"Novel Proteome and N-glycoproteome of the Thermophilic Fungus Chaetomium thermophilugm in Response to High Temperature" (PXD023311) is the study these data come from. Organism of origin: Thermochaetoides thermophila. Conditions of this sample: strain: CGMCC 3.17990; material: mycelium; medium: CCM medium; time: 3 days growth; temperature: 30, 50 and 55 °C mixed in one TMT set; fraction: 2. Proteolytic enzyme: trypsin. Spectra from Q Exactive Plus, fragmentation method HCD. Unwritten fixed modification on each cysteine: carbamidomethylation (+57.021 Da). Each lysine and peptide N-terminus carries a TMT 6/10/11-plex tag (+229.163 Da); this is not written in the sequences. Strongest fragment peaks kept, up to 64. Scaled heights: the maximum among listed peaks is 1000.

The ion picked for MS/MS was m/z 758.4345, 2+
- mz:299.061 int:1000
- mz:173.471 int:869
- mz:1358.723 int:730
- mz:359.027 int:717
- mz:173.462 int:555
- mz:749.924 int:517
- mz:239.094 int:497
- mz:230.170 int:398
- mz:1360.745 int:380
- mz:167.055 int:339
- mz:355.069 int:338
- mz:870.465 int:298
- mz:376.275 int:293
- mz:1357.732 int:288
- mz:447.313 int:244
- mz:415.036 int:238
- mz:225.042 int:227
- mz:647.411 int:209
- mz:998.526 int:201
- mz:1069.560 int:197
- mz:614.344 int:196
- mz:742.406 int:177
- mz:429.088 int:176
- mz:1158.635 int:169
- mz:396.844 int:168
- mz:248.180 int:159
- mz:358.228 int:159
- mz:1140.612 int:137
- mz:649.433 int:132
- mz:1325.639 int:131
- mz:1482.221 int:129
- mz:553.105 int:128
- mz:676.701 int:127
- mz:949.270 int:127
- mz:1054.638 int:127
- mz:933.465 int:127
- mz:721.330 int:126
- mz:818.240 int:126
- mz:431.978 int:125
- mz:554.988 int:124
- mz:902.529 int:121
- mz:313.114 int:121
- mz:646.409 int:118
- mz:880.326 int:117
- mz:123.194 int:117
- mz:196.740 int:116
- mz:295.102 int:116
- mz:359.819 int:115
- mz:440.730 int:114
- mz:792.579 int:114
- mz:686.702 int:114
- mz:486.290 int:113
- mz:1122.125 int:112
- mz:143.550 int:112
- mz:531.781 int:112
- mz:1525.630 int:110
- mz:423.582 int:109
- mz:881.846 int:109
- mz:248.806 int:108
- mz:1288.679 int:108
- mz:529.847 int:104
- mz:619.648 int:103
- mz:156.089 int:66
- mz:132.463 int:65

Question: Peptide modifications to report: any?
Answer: No, none.

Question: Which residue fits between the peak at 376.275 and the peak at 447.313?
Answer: Gap 71.038: alanine (A), residue mass 71.037.

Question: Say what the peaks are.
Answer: 376.275 = y1, 447.313 = y2, 646.409 = y4, 902.529 = y6, 1158.635 = y8, 358.228 = b1, 486.290 = b2, 614.344 = b3, 742.406 = b4, 870.465 = b5, 998.526 = b6, 1069.560 = b7, 1140.612 = b8, 749.924 = precursor-17(2+), 230.170 = tag ion

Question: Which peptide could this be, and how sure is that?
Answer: QQQQQQAAK, probability 99%